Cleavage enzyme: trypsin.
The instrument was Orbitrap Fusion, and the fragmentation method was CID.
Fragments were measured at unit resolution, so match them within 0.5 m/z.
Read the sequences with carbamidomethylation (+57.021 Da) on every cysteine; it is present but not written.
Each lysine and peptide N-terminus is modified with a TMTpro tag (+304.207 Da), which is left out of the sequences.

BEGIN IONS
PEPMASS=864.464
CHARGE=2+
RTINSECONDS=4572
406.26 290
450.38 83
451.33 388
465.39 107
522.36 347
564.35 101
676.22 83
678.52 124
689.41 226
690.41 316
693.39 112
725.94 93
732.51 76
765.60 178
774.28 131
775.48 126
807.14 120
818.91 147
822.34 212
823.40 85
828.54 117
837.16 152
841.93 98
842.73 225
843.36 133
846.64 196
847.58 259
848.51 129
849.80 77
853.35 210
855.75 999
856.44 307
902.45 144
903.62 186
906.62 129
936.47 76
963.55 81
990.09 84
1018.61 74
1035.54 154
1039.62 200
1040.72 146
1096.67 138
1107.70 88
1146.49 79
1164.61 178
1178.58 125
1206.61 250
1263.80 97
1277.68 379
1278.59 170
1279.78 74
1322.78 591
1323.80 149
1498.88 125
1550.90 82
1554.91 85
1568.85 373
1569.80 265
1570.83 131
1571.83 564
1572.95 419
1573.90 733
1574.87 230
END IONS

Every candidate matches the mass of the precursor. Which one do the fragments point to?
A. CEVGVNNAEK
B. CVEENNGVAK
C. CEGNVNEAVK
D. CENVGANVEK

Answer: B, CVEENNGVAK. Matched b and y ion counts: 9 for A, 15 for B, 8 for C and 5 for D.

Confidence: very strong, 99%
Fragment assignments: 451.33 is y1, 465.39 is b1, 522.36 is y2, 564.35 is b2, 678.52 is y4, 693.39 is b3, 822.34 is b4, 823.40 is b4 M+1, 855.75 is prec-H2O++, 856.44 is prec-NH3++, 906.62 is y6, 936.47 is b5, 1018.61 is y7-NH3, 1035.54 is y7, 1146.49 is y8-H2O, 1164.61 is y8, 1178.58 is a8, 1206.61 is b8, 1263.80 is y9, 1277.68 is b9, 1278.59 is b9 M+1